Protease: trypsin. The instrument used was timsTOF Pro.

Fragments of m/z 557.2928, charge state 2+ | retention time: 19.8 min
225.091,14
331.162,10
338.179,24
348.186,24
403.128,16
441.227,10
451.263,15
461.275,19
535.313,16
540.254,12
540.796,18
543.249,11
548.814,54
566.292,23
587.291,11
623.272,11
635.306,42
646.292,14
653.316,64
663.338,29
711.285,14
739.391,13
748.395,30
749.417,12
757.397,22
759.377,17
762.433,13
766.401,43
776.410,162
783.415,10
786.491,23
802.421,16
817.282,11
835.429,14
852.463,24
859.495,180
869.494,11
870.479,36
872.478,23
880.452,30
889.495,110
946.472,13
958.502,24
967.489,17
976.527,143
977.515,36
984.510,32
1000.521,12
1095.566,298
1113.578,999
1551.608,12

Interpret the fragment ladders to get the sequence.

The precursor, m/z 557.2928 with charge state 2+, has neutral mass 1112.571 Da.

Stepping through the y ions from the C-terminus, beginning from water plus a proton (19.018):
y 348.186: +329.168 = residues not identified by this step
y 461.275: +113.089 = L/I
y 663.338: +202.063 = a gap that fits A + M, or D + S (order open)
y 776.410: +113.072 = L/I
y 889.495: +113.085 = L/I
y 976.527: +87.032 = S
MH+ - last y ion: 137.05 = H

b ladder (N-terminus first), start = proton (1.007):
b 338.179: +337.172 = residues not identified by this step
b 451.263: +113.084 = L/I
b 566.292: +115.029 = D
b 653.316: +87.024 = S
b 766.401: +113.085 = L/I
b 880.452: +114.051 = N
b 967.489: +87.037 = S
Step from the final b ion to the whole peptide (MH+ - H2O): 128.08 = K

Match: HSILDSINSK, calculated mass 1112.583 Da. Caveat: nothing in these steps tells L from I.

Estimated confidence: 99%
Labelled peaks: 331.162 -> y3-NH3, 338.179 -> b3, 348.186 -> y3, 451.263 -> b4, 461.275 -> y4, 566.292 -> b5, 635.306 -> b6-H2O, 646.292 -> y6-NH3, 653.316 -> b6, 663.338 -> y6, 748.395 -> b7-H2O, 759.377 -> y7-NH3, 766.401 -> b7, 776.410 -> y7, 872.478 -> y8-NH3, 880.452 -> b8, 889.495 -> y8, 958.502 -> y9-H2O, 967.489 -> b9, 976.527 -> y9, 1113.578 -> parent